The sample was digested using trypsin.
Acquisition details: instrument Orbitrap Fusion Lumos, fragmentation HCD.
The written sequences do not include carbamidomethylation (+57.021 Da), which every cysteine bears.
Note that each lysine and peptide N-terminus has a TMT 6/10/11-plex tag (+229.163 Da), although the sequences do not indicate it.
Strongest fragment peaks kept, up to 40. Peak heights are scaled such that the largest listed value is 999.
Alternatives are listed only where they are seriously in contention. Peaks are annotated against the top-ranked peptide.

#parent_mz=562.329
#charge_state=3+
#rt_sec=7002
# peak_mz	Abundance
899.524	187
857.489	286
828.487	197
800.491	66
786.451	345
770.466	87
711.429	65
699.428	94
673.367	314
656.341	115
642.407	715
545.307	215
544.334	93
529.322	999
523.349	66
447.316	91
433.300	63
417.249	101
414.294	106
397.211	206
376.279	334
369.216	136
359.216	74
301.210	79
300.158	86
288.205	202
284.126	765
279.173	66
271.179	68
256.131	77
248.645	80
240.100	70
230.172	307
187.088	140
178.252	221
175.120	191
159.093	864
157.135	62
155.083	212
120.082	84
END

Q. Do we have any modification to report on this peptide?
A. No, none to report.

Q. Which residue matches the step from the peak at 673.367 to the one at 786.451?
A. Spacing 113.084 -> leucine or isoleucine (L/I), residue mass 113.084.

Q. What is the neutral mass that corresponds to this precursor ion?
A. From (m/z − 1.00728) × 3 we get 1683.965 Da.

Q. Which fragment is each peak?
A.
ion	m/z
y1 +R	175.120
y2 +L	288.205
y3 +E	417.249
y4 +Q	545.307
y5 +Q	673.367
y6 +L	786.451
y7 +A	857.489
b1 +A	301.210
b2 +L	414.294
b3 +D	529.322
b4 +L	642.407
b5 +W	828.487
b6 +A	899.524
y2-NH3	271.179
y5-NH3	656.341
a5	800.491
imm(W)	159.093
whole tag	230.172

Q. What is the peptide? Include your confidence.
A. ALDLWALQQELR (prob. 0.99)